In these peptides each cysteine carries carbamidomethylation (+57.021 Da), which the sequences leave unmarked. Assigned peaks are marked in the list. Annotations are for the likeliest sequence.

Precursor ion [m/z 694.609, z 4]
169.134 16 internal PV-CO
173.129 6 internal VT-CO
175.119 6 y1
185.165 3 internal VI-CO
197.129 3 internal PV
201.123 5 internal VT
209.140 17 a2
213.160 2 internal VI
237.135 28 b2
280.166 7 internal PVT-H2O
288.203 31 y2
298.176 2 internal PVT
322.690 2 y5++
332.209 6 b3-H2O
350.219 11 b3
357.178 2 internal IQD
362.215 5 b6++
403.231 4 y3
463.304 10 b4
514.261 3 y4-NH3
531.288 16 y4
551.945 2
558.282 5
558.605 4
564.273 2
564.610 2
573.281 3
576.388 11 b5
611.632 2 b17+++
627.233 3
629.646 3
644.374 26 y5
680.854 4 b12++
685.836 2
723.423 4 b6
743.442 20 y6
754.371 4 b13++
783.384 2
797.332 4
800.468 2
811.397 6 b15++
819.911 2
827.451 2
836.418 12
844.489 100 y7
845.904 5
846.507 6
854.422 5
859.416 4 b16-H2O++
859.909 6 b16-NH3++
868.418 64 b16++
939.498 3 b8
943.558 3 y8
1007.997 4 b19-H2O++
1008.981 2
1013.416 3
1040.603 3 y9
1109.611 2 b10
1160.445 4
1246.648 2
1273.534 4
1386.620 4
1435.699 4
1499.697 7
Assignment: HVIIIM(+15.99)TDGLHNM(+15.99)GGNPVTVIQDIR (firm, 99%)
Molecular formula: C119H199N35O37S2
Theoretical neutral mass: 2774.4208 Da
Share of listed intensity explained: 83%
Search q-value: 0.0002

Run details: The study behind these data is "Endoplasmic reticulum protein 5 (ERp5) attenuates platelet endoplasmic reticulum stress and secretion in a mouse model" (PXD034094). Species: Mus musculus. The study asks how loss of the intracellular protein disulphide isomerase ERp5 (Pdia6) affects platelet ER stress and secretion, using mice with a platelet-specific ERp5 knockout (Pf4Cre+/ERp5fl/fl) and wild-type controls. Platelet lysates and thrombin-activated releasates were profiled by label-free proteomics. Recorded for this sample: genotype: wild type; material: platelet releasate; treatment: thrombin 0.5 U/ml; time: 5 min; sex: male. The protease used was trypsin. Fragment spectra were generated by HCD and measured on Q Exactive HF.